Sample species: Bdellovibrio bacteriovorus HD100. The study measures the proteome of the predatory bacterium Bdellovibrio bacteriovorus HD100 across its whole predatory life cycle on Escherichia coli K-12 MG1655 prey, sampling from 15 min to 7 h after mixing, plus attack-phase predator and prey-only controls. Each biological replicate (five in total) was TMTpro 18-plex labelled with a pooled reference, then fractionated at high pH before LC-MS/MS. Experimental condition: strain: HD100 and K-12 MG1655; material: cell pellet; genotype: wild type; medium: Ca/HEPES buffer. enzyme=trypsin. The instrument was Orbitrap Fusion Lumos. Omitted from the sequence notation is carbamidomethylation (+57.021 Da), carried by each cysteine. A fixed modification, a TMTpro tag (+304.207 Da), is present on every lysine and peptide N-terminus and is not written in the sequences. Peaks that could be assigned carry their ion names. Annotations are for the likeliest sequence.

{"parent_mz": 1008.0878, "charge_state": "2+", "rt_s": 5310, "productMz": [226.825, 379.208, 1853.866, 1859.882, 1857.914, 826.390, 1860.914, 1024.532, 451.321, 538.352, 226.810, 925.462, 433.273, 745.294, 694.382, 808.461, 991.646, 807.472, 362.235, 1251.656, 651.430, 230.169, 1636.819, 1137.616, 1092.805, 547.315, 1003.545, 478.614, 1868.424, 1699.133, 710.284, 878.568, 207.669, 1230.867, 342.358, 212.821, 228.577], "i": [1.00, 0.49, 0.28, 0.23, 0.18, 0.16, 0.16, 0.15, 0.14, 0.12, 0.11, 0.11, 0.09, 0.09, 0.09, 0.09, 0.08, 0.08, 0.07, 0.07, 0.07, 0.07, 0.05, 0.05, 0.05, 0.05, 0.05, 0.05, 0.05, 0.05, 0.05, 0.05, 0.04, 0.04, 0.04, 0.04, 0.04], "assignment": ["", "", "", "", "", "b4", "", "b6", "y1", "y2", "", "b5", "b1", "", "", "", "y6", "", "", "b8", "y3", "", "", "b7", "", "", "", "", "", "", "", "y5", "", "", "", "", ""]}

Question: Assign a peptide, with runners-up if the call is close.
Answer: {"QDYDVVLNILSK": 0.99}

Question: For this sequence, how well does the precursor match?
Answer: Calculated m/z: 1008.0871; error: +0.7 ppm.

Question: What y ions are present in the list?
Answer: y1, y2, y3, y5 and y6.

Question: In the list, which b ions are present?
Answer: b1, b4, b5, b6, b7 and b8.